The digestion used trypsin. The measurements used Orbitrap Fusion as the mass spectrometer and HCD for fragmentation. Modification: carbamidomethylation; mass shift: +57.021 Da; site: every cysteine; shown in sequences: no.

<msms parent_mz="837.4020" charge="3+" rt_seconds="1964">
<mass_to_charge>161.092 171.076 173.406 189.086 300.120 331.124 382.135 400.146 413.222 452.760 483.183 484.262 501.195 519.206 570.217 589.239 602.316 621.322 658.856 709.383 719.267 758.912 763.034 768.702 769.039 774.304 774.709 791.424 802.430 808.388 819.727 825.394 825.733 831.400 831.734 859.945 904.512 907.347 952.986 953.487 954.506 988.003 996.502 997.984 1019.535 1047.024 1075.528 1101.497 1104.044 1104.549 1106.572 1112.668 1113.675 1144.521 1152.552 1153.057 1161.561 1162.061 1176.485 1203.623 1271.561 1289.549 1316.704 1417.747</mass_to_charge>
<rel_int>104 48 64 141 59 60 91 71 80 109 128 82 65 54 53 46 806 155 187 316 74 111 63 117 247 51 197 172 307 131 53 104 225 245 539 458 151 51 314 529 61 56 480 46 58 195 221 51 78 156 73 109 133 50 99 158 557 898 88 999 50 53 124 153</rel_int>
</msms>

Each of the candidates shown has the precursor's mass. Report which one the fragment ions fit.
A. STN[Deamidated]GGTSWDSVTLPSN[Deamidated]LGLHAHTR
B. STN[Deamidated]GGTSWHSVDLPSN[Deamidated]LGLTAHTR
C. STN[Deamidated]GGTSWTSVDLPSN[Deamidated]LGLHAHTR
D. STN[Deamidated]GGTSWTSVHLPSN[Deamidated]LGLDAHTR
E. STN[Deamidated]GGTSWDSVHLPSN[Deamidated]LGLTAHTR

Answer: A
Number of matched b and y ions: 26 for A, 12 for B, 21 for C, 11 for D and 16 for E.

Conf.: probable, 95%
Marked peaks: y11 at 1203.623 | y22^2+ 13C at 1162.061 | y11^2+ at 602.316 | y22^2+ at 1161.561 | parent-17^3+ at 831.734 | y17^2+ 13C at 953.487 | y18^2+ at 996.502 | y16^2+ at 859.945 | y13^2+ at 709.383 | y17^2+ at 952.986 | y15^2+ at 802.430 | parent-18^3+ at 831.400 | y20^2+ at 1075.528 | y22^3+ at 774.709 | y19^2+ at 1047.024 | y12^2+ at 658.856 | y7 at 791.424 | y22-17^2+ at 1153.057 | y21^2+ 13C at 1104.549 | y5 at 621.322 | y13 at 1417.747 | y8 at 904.512 | b2 at 189.086 | y23^3+ at 808.388 | y12 at 1316.704 | y14^2+ at 758.912 | y8^2+ at 452.760 | a2 at 161.092 | y22-18^2+ at 1152.552 | b12-18 at 1176.485 | y4 at 484.262 | y3 at 413.222 | y21^2+ at 1104.044 | y10 at 1106.572 | b5-18 at 400.146 | b6-18 at 501.195 | internal TN[Deamidated]GG at 331.124 | internal PSN[Deamidated] at 300.120 | y9 at 1019.535 | b6 at 519.206 | b13-18 at 1289.549 | b8-18 at 774.304 | b9 at 907.347 | b2-18 at 171.076